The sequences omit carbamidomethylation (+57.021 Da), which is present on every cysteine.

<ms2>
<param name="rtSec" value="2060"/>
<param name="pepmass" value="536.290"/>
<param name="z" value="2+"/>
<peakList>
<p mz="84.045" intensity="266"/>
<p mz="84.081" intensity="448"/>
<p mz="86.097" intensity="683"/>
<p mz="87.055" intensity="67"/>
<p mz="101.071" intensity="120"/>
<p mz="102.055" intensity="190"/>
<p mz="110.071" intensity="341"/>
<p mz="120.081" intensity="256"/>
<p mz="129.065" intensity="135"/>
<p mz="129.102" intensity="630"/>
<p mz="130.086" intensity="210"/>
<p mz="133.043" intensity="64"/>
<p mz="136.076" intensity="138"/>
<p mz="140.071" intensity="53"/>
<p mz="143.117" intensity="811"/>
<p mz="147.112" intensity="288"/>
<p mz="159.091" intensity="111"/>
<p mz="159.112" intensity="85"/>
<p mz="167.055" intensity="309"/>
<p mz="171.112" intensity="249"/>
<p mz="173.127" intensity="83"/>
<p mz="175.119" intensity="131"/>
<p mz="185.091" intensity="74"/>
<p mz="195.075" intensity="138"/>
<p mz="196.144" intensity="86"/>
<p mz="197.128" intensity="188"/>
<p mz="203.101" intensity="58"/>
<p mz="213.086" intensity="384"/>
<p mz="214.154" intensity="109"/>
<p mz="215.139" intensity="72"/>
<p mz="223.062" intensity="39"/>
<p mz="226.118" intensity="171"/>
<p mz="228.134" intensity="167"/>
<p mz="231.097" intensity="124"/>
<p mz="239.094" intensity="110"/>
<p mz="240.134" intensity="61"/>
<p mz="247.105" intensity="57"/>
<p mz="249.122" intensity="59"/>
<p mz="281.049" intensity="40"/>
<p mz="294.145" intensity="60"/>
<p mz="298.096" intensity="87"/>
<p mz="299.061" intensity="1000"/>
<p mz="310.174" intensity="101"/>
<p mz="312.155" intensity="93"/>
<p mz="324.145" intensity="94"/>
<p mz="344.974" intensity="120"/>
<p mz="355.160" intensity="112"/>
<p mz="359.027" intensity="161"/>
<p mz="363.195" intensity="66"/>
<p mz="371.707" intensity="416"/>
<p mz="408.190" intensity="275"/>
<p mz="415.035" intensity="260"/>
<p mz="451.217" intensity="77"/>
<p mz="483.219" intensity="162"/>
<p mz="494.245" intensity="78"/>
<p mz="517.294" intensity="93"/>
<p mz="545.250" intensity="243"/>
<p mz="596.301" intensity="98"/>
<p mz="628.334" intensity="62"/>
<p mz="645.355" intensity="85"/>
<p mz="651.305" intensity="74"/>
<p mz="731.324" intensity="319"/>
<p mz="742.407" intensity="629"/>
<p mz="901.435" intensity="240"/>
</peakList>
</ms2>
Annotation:
147.112	y(1)+ +K
517.294	y(4)+ +EQI
645.355	y(5)+ +Q
742.407	y(6)+ +P
371.707	y(6)++
231.097	b(2)+ +ET
129.102	y(1)-H2O+
130.086	y(1)-NH3+
628.334	y(5)-NH3+
363.195	y(6)-NH3++
213.086	b(2)-H2O+
312.155	b(3)-H2O+
102.055	a(1)+
203.101	a(2)+
355.160	int. PQE
483.219	int. PQEQ
596.301	int. PQEQI
84.045	imm E-H2O
84.081	imm K-NH3
86.097	imm L/I
101.071	imm Q
Possible peptides: {"ETVPQEQIK": "highly likely"}
PTMs: none
Chemical formula: C46H78N12O17
Calculated mass: 1070.5608 Da
Explained intensity: 41%
Protein match: Aminopeptidase (MEDL_60268, A0A8S3V0L6)

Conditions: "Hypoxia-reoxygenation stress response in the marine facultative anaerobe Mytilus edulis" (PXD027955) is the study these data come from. Sample species: Mytilus edulis. Sample conditions: material: digestive gland mitochondria; extract: phosphoprotein enrichment; treatment: hypoxia-reoxygenation (10 min anoxia, 15 min reoxygenation). Protein digestion was performed with trypsin. Instrument for these spectra: Q Exactive.